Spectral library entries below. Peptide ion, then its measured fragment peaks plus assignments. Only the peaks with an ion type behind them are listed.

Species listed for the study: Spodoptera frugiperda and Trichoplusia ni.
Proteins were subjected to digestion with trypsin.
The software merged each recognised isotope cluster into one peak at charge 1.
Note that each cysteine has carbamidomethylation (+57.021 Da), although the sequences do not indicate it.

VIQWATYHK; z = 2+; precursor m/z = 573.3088
129.1026 (30) <y1-H2O>,
130.0863 (29) <y1-NH3>,
136.0758 (34) <immonium Y>,
147.1132 (50) <y1>,
185.1649 (92) <a2>,
213.1598 (30) <b2>,
242.1507 (9) <int(IQ)>,
265.1185 (13) <int(TY)>,
266.1613 (9) <y2-H2O>,
284.1726 (25) <y2>,
341.2187 (18) <b3>,
447.2358 (10) <y3>,
548.2853 (24) <y4>,
619.3193 (40) <y5>,
805.3994 (100) <y6>,
916.4307 (43) <y7-NH3>,
933.4641 (51) <y7>
Estimated probability: 99%